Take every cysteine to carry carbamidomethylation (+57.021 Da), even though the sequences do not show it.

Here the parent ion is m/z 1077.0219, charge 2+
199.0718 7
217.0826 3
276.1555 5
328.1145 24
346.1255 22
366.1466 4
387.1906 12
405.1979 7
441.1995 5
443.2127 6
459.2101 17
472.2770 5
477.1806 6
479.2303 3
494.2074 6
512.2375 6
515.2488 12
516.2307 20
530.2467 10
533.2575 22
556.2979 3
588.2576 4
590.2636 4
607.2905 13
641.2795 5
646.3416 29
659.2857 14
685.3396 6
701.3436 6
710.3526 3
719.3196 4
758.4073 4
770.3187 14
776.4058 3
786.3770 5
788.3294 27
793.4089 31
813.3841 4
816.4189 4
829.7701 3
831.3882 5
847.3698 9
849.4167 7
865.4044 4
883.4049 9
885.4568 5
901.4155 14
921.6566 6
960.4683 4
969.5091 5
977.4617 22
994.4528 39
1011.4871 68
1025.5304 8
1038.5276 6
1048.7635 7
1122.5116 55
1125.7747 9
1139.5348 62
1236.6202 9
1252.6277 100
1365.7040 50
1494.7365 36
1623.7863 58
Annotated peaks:
y2: 276.1555
y3: 405.1979
y4: 533.2575
y5: 646.3416
y6: 793.4089
y7: 1011.4871
y8: 1139.5348
y9: 1252.6277
y10: 1365.7040
y11: 1494.7365
y12: 1623.7863
b2: 217.0826
b3: 346.1255
b4: 459.2101
b5: 530.2467
b6: 659.2857
b7: 788.3294
b8: 901.4155
y3-H2O: 387.1906
y4-H2O: 515.2488
y4-NH3: 516.2307
y7-NH3: 994.4528
y8-NH3: 1122.5116
y15-NH3^2: 960.4683
b2-H2O: 199.0718
b3-H2O: 328.1145
b4-H2O: 441.1995
b5-H2O: 512.2375
b6-H2O: 641.2795
b7-H2O: 770.3187
b8-H2O: 883.4049
internal-W[+31.9898]F: 366.1466
internal-ELAE: 443.2127
internal-W[+31.9898]FL: 479.2303
internal-QW[+31.9898]F: 494.2074
internal-LQW[+31.9898]F: 607.2905
Candidates, best first:
1. DTELAEELLQW[+31.9898]FLQEEK - 0.90
Chemical formula: C96H145N21O35
Error: +3.7 ppm
Intensity explained: 83%
Bonds covered: 14 of 16
Organism: Homo sapiens
Precursor neutral mass: 2152.029 Da
Order taken from the database: D1-T2, E16-K17

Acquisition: Species in the dataset: Homo sapiens and Toxoplasma gondii RH. Sample details: strain: RH AP2XII-1 mAID / AP2XI-2 mAID; material: infected human foreskin fibroblast cells; genotype: AP2XII-1 and AP2XI-2 conditional double knockdown (auxin-inducible degron); treatment: indole-3-acetic acid (AP2 depletion); time: 48 h; medium: DMEM with 10% fetal bovine serum. The digest was prepared with trypsin. Run on Q Exactive HF.